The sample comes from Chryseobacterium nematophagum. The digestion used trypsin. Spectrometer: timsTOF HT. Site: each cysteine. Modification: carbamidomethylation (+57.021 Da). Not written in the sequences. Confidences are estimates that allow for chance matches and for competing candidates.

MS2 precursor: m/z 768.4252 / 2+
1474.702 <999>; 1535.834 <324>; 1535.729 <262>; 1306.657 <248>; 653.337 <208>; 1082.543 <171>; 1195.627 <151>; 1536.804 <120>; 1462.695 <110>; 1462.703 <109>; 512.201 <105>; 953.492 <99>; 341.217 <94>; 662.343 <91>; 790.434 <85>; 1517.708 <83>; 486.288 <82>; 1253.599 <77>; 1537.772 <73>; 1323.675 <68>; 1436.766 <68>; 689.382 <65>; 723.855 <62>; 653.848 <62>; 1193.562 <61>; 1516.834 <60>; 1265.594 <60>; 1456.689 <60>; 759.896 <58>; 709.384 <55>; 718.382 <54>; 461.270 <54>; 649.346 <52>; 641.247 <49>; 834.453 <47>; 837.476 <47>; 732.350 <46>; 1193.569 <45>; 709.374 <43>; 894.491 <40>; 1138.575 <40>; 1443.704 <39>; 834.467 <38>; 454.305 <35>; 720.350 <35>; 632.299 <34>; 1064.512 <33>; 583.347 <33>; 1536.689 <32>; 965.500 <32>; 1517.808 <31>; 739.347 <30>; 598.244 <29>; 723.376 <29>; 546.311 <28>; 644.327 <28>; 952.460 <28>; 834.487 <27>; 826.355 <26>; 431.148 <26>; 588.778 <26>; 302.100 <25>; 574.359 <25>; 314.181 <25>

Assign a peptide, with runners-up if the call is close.
VIQLEYTDLKGEK (confidence 0.99)

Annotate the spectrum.
341.22: b3
454.31: b4
461.27: y4
574.36: y5
583.35: b5
653.34: y11-H2O++
662.34: y11++
689.38: y6
759.90: p-NH3++
790.43: y7
953.49: y8
1064.51: y9-H2O
1082.54: y9
1195.63: y10
1306.66: y11-NH3
1323.68: y11
1436.77: y12
1535.83: p

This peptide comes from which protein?
Peptide deformylase-like (D1631_12750, A0A3M7TLM1), residues 146 to 158 (shared; other genes: 1).